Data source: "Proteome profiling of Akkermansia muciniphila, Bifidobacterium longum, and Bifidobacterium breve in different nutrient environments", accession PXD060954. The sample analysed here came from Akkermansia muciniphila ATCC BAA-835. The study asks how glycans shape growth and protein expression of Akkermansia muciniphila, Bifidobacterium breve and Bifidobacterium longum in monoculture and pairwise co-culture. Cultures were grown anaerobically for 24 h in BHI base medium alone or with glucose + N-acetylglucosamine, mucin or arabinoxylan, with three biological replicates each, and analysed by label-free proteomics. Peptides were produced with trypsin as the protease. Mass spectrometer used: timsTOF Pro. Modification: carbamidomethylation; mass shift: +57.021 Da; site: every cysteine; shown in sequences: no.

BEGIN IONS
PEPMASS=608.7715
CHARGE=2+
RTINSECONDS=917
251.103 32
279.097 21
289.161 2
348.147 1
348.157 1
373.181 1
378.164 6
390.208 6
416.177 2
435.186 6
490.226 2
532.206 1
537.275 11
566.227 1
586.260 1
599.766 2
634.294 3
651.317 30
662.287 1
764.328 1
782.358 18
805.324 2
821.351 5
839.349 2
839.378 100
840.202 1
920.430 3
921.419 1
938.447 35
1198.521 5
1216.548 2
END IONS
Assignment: DYVGMNFTNR
Conf.: 99%
Modifications: none
Monoisotopic mass: 1215.5343 Da
Precursor mass error: -4.8 ppm
Matched intensity: 91%
Bond coverage: 7 of 9
Source protein: Uncharacterized protein (Amuc_1412, B2UKW2)
Protein's organism: Akkermansia muciniphila
Order not shown by the fragments: D1-Y2, N9-R10
Ion assignments:
251.103	a2+
279.097	b2+
289.161	y2+
373.181	y3-NH3+
378.164	b3+
390.208	y3+
435.186	b4+
537.275	y4+
566.227	b5+
599.766	precursor-H2O++
634.294	y5-NH3+
651.317	y5+
782.358	y6+
839.378	y7+
920.430	y8-H2O+
921.419	y8-NH3+
938.447	y8+